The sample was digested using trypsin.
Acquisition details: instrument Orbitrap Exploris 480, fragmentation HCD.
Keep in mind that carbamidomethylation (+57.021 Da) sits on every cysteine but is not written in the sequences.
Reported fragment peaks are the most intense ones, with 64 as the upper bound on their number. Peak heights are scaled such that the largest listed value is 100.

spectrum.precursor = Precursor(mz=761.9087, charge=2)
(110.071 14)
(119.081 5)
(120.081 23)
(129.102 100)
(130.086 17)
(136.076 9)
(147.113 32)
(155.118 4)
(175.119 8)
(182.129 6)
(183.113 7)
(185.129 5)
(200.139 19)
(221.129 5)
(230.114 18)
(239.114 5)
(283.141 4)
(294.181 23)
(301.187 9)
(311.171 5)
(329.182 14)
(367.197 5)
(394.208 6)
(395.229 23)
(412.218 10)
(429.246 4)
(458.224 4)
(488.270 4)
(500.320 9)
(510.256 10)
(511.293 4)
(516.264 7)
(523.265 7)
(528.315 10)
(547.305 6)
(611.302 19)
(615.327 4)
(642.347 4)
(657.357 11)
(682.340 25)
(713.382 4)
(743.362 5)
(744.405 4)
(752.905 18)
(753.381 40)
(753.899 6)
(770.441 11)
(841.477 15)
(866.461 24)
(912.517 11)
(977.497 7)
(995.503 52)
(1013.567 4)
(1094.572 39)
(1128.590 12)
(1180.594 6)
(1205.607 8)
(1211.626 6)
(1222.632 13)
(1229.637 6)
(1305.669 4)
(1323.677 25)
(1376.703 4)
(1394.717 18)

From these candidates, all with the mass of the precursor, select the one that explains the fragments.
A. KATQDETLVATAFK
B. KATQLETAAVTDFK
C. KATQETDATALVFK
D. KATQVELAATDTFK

D = KATQVELAATDTFK. b and y ions with a match: 12 for A, 14 for B, 12 for C and 26 for D.

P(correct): 0.99
Interpreted peaks:
mz,ion
147.113,y1
294.181,y2
395.229,y3
510.256,y4
611.302,y5
682.340,y6
753.381,y7
866.461,y8
995.503,y9
1094.572,y10
1222.632,y11
1323.677,y12
1394.717,y13
200.139,b2
301.187,b3
429.246,b4
528.315,b5
657.357,b6
770.441,b7
841.477,b8
912.517,b9
1013.567,b10
1128.590,b11
1229.637,b12
615.327,b12++
1376.703,b13
129.102,y1-H2O
130.086,y1-NH3
977.497,y9-H2O
1205.607,y11-NH3
1305.669,y12-H2O
182.129,b2-H2O
183.113,b2-NH3
412.218,b4-NH3
1211.626,b12-H2O
500.320,a5
752.905,p-H2O++
185.129,int. LA
230.114,int. TQ
311.171,int. TQV-H2O
329.182,int. TQV
458.224,int. TQVE
120.081,F immonium